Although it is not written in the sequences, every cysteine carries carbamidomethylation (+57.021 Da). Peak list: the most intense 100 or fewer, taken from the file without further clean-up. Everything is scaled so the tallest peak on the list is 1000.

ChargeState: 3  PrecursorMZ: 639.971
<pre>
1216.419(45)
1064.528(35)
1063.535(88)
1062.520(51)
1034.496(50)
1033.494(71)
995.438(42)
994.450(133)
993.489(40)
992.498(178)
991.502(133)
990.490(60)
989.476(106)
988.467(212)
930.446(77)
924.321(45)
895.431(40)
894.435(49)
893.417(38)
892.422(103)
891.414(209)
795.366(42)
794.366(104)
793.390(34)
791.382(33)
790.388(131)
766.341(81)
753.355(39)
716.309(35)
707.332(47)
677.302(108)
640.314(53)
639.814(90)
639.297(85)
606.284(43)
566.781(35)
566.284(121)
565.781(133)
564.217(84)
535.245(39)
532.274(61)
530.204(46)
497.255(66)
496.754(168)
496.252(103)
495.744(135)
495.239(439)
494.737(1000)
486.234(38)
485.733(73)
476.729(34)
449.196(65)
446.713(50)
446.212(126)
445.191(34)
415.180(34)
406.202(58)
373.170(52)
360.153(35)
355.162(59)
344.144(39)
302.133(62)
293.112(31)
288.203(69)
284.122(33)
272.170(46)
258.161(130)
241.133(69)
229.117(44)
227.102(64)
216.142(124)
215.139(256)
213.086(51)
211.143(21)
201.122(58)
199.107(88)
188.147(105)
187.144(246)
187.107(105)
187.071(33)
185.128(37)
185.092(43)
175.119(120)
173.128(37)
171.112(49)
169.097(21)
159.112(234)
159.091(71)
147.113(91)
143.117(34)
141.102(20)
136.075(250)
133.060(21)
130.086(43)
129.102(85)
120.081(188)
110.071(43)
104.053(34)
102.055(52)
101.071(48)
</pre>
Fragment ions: 175.12 y1, 406.20 y4, 535.25 y5, 606.28 y6, 707.33 y7, 794.37 y8, 891.41 y9, 446.21 y9²⁺, 988.47 y10, 494.74 y10²⁺, 187.11 b2, 302.13 b3, 373.17 b4, 716.31 b7, 930.45 b9, 485.73 y10-H2O²⁺, 169.10 b2-H2O, 284.12 b3-H2O, 355.16 b4-H2O, 159.11 a2, 344.14 internal LDD, 415.18 internal DALD, 445.19 internal DDLT, 102.06 immonium E, 446.71 y9²⁺ M+1, 486.23 y10-H2O²⁺ M+1, 495.24 y10²⁺ M+1, 495.74 y10²⁺ M+2, 795.37 y8 M+1, 892.42 y9 M+1, 989.48 y10 M+1
Match: SVDALDDLTPPSTAESGSR
Match confidence: 99%
Modifications: none
Chemical formula: C78H128N22O34
Calculated monoisotopic mass: 1916.8963 Da
Backbone bonds with an ion: 12 of 18
Protein: Lipolysis-stimulated lipoprotein receptor (LSR, Q86X29)
Taxon: Homo sapiens
Stretches of unproven order: S1-V2, L5-D7, L8-T9, S16-S18

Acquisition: The sample material stems from Homo sapiens. Sample details: material: colorectal tissue, microdissected cells (FFPE); clinical group: normal mucosa. Proteolysis was carried out with trypsin. Fragmentation mode: HCD.